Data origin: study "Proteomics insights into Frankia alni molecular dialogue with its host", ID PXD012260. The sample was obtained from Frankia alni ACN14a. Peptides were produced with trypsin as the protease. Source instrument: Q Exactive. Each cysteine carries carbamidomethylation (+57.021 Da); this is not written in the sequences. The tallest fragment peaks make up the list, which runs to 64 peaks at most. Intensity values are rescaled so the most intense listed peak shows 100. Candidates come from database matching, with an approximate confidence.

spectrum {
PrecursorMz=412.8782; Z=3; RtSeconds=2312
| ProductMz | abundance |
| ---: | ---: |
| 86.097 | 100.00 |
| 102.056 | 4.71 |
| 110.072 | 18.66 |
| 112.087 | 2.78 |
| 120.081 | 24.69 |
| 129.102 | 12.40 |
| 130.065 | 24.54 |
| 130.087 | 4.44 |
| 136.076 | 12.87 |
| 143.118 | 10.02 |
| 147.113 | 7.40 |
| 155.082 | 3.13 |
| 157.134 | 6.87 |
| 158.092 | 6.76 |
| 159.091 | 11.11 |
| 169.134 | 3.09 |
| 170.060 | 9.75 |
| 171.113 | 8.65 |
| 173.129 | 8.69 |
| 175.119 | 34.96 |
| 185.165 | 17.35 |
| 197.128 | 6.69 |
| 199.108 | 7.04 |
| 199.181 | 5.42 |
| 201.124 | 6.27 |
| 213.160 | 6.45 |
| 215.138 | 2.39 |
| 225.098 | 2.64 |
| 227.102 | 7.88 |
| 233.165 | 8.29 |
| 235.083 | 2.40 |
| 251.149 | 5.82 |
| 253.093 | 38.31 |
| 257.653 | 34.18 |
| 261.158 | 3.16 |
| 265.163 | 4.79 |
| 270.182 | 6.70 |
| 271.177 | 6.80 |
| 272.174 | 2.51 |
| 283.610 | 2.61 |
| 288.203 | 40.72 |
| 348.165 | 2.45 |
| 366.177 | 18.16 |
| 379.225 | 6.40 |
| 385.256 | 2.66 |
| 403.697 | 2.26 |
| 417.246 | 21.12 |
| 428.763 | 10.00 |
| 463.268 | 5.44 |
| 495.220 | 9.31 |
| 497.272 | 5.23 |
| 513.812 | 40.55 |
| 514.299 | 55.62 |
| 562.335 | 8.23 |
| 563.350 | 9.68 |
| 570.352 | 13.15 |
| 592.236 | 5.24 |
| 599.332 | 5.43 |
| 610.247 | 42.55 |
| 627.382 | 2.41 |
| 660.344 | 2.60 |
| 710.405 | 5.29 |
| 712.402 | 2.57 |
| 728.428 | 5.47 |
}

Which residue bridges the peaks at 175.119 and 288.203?
The gap comes to 113.084. The residue that fits is leucine or isoleucine (L/I), residue mass 113.084.

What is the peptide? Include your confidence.
DHLEDLPEIR, probability 0.99

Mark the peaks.
175.119 -> y1; 288.203 -> y2; 417.246 -> y3; 514.299 -> y4; 257.653 -> y4^2; 627.382 -> y5; 253.093 -> b2; 366.177 -> b3; 495.220 -> b4; 610.247 -> b5; 158.092 -> y1-17; 271.177 -> y2-17; 497.272 -> y4-17; 235.083 -> b2-18; 348.165 -> b3-18; 592.236 -> b5-18; 225.098 -> a2; 199.108 -> internal PE-28; 227.102 -> internal PE; 251.149 -> internal HL; 86.097 -> imm(L/I); 102.056 -> imm(E); 110.072 -> imm(H); 112.087 -> imm(R-17)

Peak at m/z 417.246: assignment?
The peak at m/z 417.246 belongs to y3, i.e. the last 3 residues (EIR), charge 1+.